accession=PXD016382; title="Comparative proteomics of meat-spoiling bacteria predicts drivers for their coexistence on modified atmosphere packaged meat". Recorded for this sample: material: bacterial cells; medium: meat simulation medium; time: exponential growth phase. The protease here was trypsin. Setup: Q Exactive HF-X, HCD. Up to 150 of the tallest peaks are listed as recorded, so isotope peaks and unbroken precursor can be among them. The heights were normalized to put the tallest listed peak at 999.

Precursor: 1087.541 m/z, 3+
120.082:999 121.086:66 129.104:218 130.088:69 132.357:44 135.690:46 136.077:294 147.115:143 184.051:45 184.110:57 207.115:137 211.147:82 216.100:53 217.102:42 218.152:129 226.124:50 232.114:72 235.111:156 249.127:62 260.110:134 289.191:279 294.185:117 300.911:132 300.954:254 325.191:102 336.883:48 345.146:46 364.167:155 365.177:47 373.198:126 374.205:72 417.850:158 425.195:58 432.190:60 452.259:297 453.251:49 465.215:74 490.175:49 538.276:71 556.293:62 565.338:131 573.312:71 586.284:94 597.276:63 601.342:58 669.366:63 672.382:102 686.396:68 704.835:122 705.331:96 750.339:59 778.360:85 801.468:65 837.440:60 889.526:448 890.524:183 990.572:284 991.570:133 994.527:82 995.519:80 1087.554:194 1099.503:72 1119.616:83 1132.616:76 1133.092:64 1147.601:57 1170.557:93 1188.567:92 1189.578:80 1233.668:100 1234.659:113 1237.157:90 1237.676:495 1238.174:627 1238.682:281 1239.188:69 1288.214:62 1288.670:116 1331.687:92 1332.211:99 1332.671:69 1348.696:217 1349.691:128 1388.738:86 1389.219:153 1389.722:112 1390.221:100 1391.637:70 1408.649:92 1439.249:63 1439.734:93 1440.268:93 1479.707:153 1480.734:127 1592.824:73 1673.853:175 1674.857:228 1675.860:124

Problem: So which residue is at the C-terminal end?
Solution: K (lysine).

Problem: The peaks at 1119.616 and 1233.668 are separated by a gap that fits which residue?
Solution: A residue mass of 114.043, that of asparagine (N), matches the observed gap of 114.052.

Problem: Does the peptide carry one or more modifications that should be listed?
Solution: No.

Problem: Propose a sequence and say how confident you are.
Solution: QMISLLDDNSAYGFLLMDNETPNLLYAAK, 90%

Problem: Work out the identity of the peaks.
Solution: 120.082 = immonium F; 889.526 = y8; 452.259 = y4; 136.077 = immonium Y; 990.572 = y9; 289.191 = y3; 129.104 = y1-H2O; 1348.696 = y12; 890.524 = y8 isotope; 235.111 = int. AY; 1479.707 = y13; 147.115 = y1; 207.115 = int. AY-CO; 260.110 = b2; 991.570 = y9 isotope; 565.338 = y5; 218.152 = y2; 1349.691 = y12 isotope; 373.198 = b3; 325.191 = int. PNL; 672.382 = int. PNLLYA; 1233.668 = y11; 1170.557 = b11-H2O; 1408.649 = b13; 1188.567 = b11; 1119.616 = y10; 1189.578 = b11 isotope; 1592.824 = y14; 1099.503 = b10-H2O; 232.114 = a2; 573.312 = b5; 1391.637 = b13-NH3; 130.088 = y1-NH3; 686.396 = b6; 121.086 = immonium F isotope; 669.366 = b6-NH3; 556.293 = b5-NH3; 601.342 = int. PNLLY; 345.146 = int. NET

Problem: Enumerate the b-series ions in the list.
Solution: b2, b3, b5, b6, b11 and b13.

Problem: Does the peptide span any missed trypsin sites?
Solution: Count: 0.